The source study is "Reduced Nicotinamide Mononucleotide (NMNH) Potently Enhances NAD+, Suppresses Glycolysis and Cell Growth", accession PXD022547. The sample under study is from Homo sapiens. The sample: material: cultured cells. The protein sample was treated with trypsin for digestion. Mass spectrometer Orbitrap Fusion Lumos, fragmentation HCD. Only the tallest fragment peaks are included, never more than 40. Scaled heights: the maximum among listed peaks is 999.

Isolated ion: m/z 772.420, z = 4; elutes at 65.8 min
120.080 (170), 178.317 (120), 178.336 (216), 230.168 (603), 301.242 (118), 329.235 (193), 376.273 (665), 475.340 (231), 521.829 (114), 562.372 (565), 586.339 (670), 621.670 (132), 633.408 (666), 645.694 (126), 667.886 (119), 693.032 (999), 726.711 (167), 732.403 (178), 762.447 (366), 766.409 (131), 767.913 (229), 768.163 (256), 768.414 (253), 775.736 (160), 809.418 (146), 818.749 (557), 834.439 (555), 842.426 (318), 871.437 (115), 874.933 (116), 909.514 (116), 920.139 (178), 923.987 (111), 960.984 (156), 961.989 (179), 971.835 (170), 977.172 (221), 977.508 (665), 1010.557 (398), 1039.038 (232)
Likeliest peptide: (+229.16)-VAADVK(+229.16)EYERENVDTFEASVK(+229.16)
Probability correct: 99%
Modified residues: a TMT 6/10/11-plex tag on the N-terminus, a TMT 6/10/11-plex tag on K6 and a TMT 6/10/11-plex tag on K21 | Theoretical neutral mass: 3085.6540 Da | Explained intensity: 80% | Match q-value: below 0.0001 | Taxon: Homo sapiens | Neutral mass: 3085.651 Da | Order not shown by the fragments: A2-D4, V5-K6, E7-Y8, R10-N12, V13-D14
What each peak is:
ion	m/z
immonium F	120.08
whole tag	230.17
a1	301.24
b1	329.24
y1	376.27
y2	475.34
b6++	521.83
y3	562.37
b4	586.34
b12+++	621.67
y4	633.41
b8++	667.89
b14+++	693.03
b15+++	726.71
b9++	732.40
y5	762.45
precursor-H2O++++	767.91
precursor-NH3++++	768.16
precursor-NH3++++ 13C	768.41
b16+++	775.74
b17+++	818.75
y17+++	834.44
b18+++	842.43
b19+++	871.44
y6	909.51
y20+++	920.14
y7	1010.56
b14++	1039.04